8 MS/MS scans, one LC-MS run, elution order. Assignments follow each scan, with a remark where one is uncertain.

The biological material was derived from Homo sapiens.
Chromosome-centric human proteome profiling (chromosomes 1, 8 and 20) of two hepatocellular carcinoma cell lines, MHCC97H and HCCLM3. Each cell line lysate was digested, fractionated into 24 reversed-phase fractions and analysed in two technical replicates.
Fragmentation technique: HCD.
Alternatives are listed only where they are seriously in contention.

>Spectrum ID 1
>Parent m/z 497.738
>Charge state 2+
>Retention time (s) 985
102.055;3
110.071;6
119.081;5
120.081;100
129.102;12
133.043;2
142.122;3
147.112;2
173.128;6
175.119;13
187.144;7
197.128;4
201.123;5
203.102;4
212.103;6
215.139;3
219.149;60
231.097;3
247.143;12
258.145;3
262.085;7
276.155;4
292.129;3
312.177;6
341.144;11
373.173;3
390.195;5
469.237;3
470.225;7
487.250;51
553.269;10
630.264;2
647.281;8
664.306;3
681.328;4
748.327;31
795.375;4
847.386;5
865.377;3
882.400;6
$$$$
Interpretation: FVTC(cam)PNEK
Reliability: 99%
Protein: Protein CutA (CUTA, O60888) | Taxon: Homo sapiens | Order not shown by the fragments: none
Identified fragments:
y1	147.11
y2	276.16
y3	390.20
y4	487.25
y5	647.28
y6	748.33
y7	847.39
b2	247.14
y1-H2O	129.10
y2-H2O	258.15
y3-NH3	373.17
y4-H2O	469.24
y4-NH3	470.23
a2	219.15
internal VT-CO	173.13
internal VT	201.12
internal PN	212.10
internal TC(cam)	262.09
internal PNE	341.14
E immonium	102.06
F immonium	120.08
C(cam) immonium	133.04

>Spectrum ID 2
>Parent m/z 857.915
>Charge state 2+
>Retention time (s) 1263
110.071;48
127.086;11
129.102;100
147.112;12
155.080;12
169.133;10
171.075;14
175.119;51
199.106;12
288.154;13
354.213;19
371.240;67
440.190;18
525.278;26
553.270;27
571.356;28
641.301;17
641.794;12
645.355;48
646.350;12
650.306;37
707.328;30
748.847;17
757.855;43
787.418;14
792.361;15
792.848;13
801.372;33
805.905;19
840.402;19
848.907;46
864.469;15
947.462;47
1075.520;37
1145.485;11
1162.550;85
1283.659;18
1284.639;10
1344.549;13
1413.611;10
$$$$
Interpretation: ISTGGHSQC(cam)SESLPVR
Reliability: 99%
Protein: Fibronectin type III domain-containing protein 3B (FNDC3B, Q53EP0) | Taxon: Homo sapiens | Order not shown by the fragments: C9-E11, S12-L13, P14-V15
Identified fragments:
y1	175.12
y3	371.24
y5	571.36
y8	947.46
y9	1075.52
y10	1162.55
y11++	650.31
y13++	707.33
y14++	757.86
y15++	801.37
b6	553.27
y3-NH3	354.21
y11-H2O++	641.30
y11-NH3++	641.79
y14-H2O++	748.85
y15-H2O++	792.36
y15-NH3++	792.85
a6	525.28
precursor-H2O++	848.91
H immonium	110.07

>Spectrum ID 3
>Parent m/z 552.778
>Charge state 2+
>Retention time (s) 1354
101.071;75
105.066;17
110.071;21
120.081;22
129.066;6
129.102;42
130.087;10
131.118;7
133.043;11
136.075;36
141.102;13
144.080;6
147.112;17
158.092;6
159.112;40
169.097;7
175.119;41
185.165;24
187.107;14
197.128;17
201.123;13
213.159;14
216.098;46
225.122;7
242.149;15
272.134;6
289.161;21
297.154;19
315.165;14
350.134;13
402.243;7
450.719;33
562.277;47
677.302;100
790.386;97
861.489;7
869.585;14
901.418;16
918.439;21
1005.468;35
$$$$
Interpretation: VSQLDC(cam)LNR
Reliability: 99%
Order not shown by the fragments: none
Identified fragments:
y1	175.12
y2	289.16
y3	402.24
y4	562.28
y5	677.30
y6	790.39
y7	918.44
y8	1005.47
b2	187.11
b3	315.17
y1-NH3	158.09
y2-NH3	272.13
y7-NH3	901.42
y7-H2O++	450.72
b2-H2O	169.10
b3-H2O	297.15
a2	159.11
internal SQ	216.10
internal QL	242.15
Q immonium	101.07
C(cam) immonium	133.04

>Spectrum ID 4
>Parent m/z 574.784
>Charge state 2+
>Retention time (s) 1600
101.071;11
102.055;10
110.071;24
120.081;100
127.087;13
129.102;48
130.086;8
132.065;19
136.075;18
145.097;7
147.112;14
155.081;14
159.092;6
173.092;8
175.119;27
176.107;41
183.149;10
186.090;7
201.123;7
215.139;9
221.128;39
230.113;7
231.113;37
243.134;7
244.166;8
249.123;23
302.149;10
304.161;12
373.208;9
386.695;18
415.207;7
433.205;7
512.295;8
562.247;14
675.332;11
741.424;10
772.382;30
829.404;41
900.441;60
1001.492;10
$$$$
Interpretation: FTAGPLEEER
Reliability: 99%
Protein: Biliverdin reductase A (BLVRA, P53004) | Taxon: Homo sapiens | Order not shown by the fragments: none
Identified fragments:
y1	175.12
y2	304.16
y3	433.21
y4	562.25
y5	675.33
y6	772.38
y6++	386.70
y7	829.40
y7++	415.21
y8	900.44
y9	1001.49
b2	249.12
b2-H2O	231.11
b3-H2O	302.15
a2	221.13
internal GP-CO	127.09
internal TA-CO	145.10
internal GP	155.08
internal TA	173.09
internal LE-CO	215.14
internal TAG	230.11
internal LE	243.13
E immonium	102.06
F immonium	120.08

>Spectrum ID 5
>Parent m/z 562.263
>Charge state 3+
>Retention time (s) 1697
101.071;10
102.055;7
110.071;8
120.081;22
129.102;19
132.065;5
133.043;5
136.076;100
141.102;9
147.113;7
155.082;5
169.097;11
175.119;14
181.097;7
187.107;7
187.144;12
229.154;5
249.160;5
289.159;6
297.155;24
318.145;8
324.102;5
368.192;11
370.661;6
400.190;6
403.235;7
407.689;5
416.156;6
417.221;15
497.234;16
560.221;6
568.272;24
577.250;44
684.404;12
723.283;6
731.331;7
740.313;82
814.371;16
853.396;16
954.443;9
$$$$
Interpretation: PAQAEAYTIYC(cam)QNR
Reliability: 99%
Protein: SUMO-conjugating enzyme UBC9 (UBE2I, P63279) | Taxon: Homo sapiens | Order not shown by the fragments: P1-A2
Identified fragments:
y1	175.12
y2	289.16
y3	417.22
y4	577.25
y5	740.31
y5++	370.66
y6	853.40
y7	954.44
b2	169.10
b3	297.16
b4	368.19
b5	497.23
b6	568.27
b7	731.33
y3-NH3	400.19
y4-NH3	560.22
y5-NH3	723.28
b8-H2O	814.37
a2	141.10
internal YC(cam)	324.10
Q immonium	101.07
E immonium	102.06
C(cam) immonium	133.04
Y immonium	136.08

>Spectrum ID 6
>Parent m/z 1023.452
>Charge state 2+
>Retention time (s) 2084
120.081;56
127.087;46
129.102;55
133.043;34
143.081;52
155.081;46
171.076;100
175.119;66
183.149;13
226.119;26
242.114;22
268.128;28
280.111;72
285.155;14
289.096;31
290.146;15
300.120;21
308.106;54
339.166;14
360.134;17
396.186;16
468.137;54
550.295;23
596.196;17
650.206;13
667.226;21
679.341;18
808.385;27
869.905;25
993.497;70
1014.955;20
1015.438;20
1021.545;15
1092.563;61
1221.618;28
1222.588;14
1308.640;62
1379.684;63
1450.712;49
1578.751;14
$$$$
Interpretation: C(cam)FC(cam)QAASEVGKEEFLDR
Reliability: 99%
Protein: Nuclear pore complex protein Nup160 (NUP160, Q12769) | Taxon: Homo sapiens | Order not shown by the fragments: C1-F2, G10-K11, F14-L15
Identified fragments:
y1	175.12
y2	290.15
y4	550.30
y5	679.34
y6	808.39
y8	993.50
y9	1092.56
y10	1221.62
y11	1308.64
y12	1379.68
y13	1450.71
y15++	869.91
b2	308.11
b3	468.14
b4	596.20
b5	667.23
b5-NH3	650.21
a1	133.04
a2	280.11
internal AA	143.08
internal C(cam)Q	289.10
internal C(cam)QA	360.13
F immonium	120.08

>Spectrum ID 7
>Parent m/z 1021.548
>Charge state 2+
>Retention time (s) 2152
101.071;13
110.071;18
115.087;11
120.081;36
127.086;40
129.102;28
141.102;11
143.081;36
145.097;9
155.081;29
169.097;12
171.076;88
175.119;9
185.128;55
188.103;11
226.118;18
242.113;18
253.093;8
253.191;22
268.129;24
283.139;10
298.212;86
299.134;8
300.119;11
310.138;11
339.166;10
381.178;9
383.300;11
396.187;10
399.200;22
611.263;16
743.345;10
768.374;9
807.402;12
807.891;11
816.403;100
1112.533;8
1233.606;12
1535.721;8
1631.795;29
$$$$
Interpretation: LALLPPDATEPQGQLVHDK
Reliability: 60%
Not ruled out: none of these (40%)
Identified fragments:
y3	399.20
y15	1631.80
y15++	816.40
b2	185.13
b3	298.21
y1-H2O	129.10
y15-H2O++	807.40
y15-NH3++	807.89
internal PQG	283.14
internal PPD	310.14
internal PPDA	381.18
internal PPDATE	611.26
Q immonium	101.07
H immonium	110.07

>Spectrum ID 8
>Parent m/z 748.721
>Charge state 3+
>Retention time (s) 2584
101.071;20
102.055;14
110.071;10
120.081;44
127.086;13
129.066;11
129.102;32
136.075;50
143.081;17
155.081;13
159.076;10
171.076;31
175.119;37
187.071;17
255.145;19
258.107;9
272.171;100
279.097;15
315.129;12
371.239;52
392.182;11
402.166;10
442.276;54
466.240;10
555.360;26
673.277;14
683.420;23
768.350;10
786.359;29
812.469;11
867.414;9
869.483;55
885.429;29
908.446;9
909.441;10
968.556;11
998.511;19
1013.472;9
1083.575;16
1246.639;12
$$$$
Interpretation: VGDSEGQIVIYDVGEQIAVPR
Reliability: 99%
Protein: Cytoplasmic dynein 1 intermediate chain 2 (DYNC1I2, Q13409) | Taxon: Homo sapiens | Order not shown by the fragments: V1-Q7
Identified fragments:
y1	175.12
y2	272.17
y3	371.24
y4	442.28
y5	555.36
y6	683.42
y7	812.47
y8	869.48
y9	968.56
y10	1083.58
y11	1246.64
b7	673.28
b8	786.36
b9	885.43
b10	998.51
y2-NH3	255.15
b8-H2O	768.35
b9-H2O	867.41
a2	129.10
internal EG-CO	159.08
internal EG	187.07
internal EQ	258.11
internal YD	279.10
internal EGQ	315.13
internal IYD	392.18
Q immonium	101.07
E immonium	102.06
Y immonium	136.08